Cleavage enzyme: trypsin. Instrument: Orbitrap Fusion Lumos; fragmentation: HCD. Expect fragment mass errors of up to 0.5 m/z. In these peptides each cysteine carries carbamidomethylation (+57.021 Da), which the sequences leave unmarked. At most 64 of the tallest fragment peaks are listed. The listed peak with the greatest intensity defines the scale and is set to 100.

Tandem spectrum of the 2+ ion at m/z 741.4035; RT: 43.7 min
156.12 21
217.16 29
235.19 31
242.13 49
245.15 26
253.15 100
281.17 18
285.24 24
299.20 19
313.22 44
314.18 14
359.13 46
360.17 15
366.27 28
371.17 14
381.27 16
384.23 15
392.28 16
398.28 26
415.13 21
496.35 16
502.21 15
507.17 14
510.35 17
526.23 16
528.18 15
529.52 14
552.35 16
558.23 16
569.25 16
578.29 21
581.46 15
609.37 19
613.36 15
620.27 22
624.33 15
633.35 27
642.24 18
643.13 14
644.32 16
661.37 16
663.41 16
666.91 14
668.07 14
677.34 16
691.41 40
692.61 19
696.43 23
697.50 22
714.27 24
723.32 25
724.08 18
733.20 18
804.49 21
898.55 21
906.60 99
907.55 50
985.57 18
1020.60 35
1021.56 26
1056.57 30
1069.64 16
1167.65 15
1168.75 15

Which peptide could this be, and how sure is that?
AGIALADLDYIIPH
Estimated probability: 0.99

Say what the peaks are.
y2 253.15
b3 242.13
b4 313.22
y2-H2O 235.19
y9 1056.57
y3 366.27
a5 398.28
a4 285.24
y1 156.12
y8 985.57
y5-H2O 624.33

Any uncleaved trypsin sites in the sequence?
None present.

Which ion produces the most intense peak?
The peak at m/z 253.15 is y2: the last 2 residues (PH), charge 1+.